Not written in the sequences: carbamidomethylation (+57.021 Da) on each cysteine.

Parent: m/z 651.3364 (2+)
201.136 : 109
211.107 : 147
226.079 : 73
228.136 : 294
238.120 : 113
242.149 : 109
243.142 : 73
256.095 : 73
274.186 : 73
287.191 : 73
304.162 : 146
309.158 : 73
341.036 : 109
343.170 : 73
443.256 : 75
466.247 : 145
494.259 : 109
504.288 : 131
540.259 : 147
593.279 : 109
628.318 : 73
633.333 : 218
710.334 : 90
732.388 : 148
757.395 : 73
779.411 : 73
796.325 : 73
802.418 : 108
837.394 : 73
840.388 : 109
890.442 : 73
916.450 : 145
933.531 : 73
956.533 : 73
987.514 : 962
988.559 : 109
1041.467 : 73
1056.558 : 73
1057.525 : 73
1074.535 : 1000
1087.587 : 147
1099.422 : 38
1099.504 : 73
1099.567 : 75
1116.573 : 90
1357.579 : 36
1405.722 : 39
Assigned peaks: 1074.535 is y10; 987.514 is y9; 228.136 is b2; 633.333 is y5; 732.388 is y6; 211.107 is b2-NH3; 504.288 is y4; 494.259 is y9++; 274.186 is y2; 890.442 is y8; 1057.525 is y10-NH3
Suggested sequence: NLSPSAVETEVR, 0.99
Mods: none; Chemical formula: C54H92N16O21; Monoisotopic mass: 1300.6623 Da; Precursor mass error: -3.1 ppm; Bond coverage: 7 of 11; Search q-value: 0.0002; Precursor neutral mass: 1300.658 Da

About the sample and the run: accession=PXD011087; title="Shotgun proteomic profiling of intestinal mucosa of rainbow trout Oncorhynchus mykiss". Origin (species): Oncorhynchus mykiss. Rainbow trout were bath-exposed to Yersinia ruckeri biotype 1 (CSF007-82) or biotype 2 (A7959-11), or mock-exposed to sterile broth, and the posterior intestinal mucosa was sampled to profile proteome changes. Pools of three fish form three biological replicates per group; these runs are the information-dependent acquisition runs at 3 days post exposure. Sample conditions: material: posterior intestinal mucosa; treatment: mock exposure (sterile tryptic soya broth); time: 3 days post exposure; extract: FASP tryptic digest. Peptides were produced with trypsin as the protease. Mass spectrometer used: TripleTOF 5600.